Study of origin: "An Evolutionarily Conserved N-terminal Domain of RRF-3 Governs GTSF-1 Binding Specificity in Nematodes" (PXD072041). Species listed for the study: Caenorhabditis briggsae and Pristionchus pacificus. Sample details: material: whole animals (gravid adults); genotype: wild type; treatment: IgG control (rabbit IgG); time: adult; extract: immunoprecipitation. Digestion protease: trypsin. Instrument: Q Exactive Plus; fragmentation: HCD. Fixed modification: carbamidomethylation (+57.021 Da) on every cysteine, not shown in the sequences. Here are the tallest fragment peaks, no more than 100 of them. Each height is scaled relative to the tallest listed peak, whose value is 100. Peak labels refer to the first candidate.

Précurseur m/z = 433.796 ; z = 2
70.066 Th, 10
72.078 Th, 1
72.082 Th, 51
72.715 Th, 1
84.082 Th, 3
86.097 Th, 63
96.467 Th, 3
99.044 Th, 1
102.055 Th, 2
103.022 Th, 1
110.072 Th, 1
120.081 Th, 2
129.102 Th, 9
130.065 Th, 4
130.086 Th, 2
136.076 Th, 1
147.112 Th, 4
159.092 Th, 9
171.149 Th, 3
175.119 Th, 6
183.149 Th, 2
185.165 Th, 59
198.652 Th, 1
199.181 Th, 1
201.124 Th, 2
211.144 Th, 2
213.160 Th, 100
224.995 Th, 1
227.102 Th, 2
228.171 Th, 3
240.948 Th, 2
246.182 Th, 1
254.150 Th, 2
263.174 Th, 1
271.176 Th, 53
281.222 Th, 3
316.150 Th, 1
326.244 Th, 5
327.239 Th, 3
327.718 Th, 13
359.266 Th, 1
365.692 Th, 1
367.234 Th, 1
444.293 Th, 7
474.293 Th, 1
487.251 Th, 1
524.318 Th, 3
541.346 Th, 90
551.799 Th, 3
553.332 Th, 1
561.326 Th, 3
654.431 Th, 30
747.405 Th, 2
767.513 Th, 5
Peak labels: y1 175.119 | y4 444.293 | y5 541.346 | y5++ 271.176 | y6 654.431 | y6++ 327.718 | y7 767.513 | b2 213.160 | b3 326.244 | y5-NH3 524.318 | a2 185.165 | internal LP-CO 183.149 | internal LP 211.144 | internal PGV 254.150 | internal LPGV 367.234 | imm(P) 70.066 | imm(V) 72.082 | imm(L/I) 86.097
Putative IDs:
1. VLLPGVLR (98%)
Theoretical neutral mass: 865.5749 Da
Share of listed intensity explained: 86%
Bonds covered: 5 of 7
Source protein: Palmitoyl-protein thioesterase 1 (WBGene00283103, A0A2A6CHW5)
Protein positions: 699-706
Apparently also in the isolation window: VKVPEWSDLVK, charge 3, m/z 433.92; its peaks: y1 147.112 | b2 228.171 | y2 246.182 | b3 327.239 | y3 359.266 | y4 474.293 | b5 553.332 | y5 561.326 | y6 747.405